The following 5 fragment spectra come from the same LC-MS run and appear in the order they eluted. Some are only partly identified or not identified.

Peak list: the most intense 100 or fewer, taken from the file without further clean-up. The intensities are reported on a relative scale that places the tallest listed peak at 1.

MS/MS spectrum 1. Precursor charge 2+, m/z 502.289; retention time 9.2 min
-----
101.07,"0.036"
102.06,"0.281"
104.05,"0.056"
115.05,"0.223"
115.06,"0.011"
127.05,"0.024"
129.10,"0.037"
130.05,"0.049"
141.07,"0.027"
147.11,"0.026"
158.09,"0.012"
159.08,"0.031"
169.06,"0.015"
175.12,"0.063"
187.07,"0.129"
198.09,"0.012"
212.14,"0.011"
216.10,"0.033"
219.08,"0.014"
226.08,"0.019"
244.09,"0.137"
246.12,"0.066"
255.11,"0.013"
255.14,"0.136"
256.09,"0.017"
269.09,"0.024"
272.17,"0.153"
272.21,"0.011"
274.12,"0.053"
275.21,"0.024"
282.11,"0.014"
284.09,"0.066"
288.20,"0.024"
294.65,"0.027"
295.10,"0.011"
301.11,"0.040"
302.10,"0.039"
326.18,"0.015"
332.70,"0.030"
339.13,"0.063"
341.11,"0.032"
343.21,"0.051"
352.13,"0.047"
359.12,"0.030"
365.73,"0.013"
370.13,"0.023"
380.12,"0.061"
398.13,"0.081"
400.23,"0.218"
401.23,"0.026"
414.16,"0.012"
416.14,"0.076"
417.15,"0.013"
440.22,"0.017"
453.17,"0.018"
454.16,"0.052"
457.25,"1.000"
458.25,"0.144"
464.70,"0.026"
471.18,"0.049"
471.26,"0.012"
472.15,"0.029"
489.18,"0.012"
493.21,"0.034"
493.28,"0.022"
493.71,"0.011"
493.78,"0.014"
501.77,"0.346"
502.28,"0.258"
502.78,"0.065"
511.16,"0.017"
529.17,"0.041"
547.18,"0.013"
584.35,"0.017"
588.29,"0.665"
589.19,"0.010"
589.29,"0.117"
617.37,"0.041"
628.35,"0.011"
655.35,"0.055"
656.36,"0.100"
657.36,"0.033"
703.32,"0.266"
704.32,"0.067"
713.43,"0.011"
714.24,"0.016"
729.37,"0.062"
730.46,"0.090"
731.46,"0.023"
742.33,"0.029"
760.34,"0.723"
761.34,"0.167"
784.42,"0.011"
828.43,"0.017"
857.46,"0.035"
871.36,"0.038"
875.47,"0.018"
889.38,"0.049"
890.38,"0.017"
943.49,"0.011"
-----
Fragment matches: no assignments
Peptide call: no confident match
Observed mass: 1002.563 Da
Some peaks fit a peptide that may have been co-isolated: GGEGDMGGAPR, 2+, precursor 502.22. Ions: 115.05 (b2) | 175.12 (y1) | 244.09 (b3) | 272.17 (y2) | 301.11 (b4) | 343.21 (y3) | 400.23 (y4) | 416.14 (b5) | 457.25 (y5) | 547.18 (b6) | 588.29 (y6) | 703.32 (y7) | 760.34 (y8) | 889.38 (y9)

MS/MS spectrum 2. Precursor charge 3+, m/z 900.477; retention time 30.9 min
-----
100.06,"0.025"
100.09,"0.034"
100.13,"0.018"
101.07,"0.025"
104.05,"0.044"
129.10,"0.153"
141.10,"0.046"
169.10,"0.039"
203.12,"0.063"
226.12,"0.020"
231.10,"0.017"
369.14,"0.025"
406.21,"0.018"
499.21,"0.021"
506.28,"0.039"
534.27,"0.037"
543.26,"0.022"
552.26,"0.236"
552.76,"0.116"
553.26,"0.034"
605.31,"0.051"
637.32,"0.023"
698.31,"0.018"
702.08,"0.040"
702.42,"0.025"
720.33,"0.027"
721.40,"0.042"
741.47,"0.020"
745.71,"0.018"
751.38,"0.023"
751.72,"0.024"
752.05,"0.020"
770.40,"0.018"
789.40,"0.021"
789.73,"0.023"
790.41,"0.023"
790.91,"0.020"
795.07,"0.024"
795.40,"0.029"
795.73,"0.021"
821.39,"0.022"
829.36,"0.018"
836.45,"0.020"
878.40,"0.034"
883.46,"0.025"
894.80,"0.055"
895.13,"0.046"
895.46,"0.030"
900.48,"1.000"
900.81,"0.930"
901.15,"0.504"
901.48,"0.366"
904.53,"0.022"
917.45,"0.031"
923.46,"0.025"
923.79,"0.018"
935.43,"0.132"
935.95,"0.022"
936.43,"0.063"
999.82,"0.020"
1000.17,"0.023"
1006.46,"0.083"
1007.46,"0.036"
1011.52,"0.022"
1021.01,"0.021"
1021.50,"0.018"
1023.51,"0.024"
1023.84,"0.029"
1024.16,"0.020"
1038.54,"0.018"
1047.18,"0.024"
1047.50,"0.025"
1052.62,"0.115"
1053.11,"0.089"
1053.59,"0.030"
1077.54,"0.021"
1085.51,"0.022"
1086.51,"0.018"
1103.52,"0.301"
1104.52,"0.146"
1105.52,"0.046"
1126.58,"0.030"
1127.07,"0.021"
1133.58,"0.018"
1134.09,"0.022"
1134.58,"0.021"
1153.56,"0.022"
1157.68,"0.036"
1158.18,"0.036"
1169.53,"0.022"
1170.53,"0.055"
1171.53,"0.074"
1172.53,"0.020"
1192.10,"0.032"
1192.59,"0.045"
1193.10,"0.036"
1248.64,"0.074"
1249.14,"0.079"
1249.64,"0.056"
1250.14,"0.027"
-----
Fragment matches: no assignments
Peptide call: unassigned
Observed mass: 2698.409 Da

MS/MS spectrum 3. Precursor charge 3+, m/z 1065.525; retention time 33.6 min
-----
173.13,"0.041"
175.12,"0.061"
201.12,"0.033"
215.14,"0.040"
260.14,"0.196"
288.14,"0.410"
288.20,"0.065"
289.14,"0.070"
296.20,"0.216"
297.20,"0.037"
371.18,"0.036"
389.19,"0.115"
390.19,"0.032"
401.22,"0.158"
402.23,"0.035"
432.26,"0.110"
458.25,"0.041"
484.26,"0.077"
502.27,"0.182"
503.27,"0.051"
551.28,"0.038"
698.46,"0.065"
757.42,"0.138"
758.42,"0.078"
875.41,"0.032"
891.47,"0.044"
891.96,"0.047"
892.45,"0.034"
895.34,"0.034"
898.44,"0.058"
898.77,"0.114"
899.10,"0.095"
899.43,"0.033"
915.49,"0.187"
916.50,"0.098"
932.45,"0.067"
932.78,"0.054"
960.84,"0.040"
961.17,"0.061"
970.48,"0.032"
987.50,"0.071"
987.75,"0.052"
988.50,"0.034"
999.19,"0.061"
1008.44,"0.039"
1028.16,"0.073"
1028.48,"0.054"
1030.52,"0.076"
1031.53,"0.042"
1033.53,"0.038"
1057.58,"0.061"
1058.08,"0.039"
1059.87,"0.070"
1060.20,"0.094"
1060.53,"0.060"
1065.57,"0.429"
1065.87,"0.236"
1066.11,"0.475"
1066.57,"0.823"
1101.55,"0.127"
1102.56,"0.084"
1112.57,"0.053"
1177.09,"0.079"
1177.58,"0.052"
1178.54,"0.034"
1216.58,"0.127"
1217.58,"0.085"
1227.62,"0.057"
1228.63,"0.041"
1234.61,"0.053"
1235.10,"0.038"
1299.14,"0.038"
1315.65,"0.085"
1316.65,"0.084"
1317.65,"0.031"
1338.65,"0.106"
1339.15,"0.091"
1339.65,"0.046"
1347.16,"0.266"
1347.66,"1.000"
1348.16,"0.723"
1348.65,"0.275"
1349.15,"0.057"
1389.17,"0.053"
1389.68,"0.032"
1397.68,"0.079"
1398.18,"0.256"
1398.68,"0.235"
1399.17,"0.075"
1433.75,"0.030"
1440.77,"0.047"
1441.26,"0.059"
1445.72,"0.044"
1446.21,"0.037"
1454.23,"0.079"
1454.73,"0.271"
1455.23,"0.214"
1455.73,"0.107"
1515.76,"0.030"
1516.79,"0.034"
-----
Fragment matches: no assignments
Peptide call: unknown
Observed mass: 3193.553 Da

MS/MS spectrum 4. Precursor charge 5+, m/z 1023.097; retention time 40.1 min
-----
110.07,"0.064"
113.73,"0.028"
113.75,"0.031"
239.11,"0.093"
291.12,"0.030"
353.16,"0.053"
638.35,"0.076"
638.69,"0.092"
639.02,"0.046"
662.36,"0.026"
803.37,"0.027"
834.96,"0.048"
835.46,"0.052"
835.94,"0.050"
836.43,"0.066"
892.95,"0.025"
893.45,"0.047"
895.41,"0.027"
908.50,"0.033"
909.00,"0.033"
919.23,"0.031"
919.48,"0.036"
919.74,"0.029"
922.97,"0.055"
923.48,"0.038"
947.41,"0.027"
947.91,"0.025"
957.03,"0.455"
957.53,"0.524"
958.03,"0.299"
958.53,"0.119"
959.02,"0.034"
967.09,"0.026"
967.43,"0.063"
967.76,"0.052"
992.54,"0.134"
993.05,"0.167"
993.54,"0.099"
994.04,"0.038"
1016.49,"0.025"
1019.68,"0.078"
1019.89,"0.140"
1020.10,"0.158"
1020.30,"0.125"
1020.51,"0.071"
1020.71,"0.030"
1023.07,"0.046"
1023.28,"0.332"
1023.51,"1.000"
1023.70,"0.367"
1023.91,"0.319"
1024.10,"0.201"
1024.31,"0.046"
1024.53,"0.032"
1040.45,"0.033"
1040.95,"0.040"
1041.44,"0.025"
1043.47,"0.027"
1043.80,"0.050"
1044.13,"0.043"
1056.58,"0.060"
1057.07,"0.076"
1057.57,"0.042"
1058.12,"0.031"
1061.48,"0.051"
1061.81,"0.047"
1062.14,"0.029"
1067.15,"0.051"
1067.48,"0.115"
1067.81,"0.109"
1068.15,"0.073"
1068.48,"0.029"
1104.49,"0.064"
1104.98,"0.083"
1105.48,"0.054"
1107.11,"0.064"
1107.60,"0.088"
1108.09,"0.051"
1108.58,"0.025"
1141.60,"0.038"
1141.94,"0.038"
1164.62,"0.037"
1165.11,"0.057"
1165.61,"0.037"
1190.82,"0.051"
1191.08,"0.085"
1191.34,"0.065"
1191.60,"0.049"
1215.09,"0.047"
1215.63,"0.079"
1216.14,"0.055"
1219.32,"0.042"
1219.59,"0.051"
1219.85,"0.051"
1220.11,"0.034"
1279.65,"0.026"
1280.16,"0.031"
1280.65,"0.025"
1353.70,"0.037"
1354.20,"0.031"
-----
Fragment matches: no assignments
Peptide call: unknown
Observed mass: 5110.449 Da

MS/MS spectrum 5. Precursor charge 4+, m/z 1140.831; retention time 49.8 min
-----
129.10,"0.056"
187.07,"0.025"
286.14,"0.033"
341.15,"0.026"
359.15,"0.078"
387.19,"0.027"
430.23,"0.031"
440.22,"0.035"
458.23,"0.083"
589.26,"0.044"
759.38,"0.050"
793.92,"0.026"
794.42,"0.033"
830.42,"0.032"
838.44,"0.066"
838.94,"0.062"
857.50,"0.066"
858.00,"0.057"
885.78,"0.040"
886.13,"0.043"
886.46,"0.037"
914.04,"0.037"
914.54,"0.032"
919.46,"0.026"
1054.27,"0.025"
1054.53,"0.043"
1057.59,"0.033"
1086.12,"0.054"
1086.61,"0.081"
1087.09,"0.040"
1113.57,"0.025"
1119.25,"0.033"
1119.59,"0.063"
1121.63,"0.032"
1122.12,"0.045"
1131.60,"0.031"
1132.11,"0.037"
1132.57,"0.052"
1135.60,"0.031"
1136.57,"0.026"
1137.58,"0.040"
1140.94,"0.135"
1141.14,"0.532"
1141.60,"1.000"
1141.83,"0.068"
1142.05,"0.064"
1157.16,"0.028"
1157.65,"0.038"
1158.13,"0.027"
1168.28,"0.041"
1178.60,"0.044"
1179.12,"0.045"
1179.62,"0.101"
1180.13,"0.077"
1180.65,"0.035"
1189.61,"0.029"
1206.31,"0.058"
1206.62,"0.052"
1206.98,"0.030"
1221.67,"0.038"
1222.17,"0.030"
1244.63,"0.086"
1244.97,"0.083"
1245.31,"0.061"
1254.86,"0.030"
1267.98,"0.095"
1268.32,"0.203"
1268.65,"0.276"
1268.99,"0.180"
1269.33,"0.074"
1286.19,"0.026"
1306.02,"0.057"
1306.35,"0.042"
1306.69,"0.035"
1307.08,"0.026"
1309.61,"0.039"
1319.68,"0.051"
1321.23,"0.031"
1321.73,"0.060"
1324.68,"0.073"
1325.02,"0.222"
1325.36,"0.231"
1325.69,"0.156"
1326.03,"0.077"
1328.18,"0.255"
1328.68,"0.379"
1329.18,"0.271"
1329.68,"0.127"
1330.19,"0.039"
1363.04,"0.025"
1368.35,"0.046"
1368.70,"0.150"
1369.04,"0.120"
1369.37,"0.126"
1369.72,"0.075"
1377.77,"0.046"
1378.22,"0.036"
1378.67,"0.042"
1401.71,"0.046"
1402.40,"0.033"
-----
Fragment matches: no assignments
Peptide call: no peptide assigned
Observed mass: 4559.295 Da

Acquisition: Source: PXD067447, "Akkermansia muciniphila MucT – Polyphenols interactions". The sample was sourced from Akkermansia muciniphila ATCC BAA-835. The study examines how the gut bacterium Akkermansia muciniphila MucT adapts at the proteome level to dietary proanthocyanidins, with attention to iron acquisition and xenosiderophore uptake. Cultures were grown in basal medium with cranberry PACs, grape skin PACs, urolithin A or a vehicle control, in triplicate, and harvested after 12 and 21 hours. Conditions of this sample: strain: MucT (ATCC BAA-835); material: cells; medium: basal medium; treatment: vehicle control; time: 21 h. Enzyme: trypsin. Mass spectrometer Orbitrap Exploris 480, fragmentation HCD.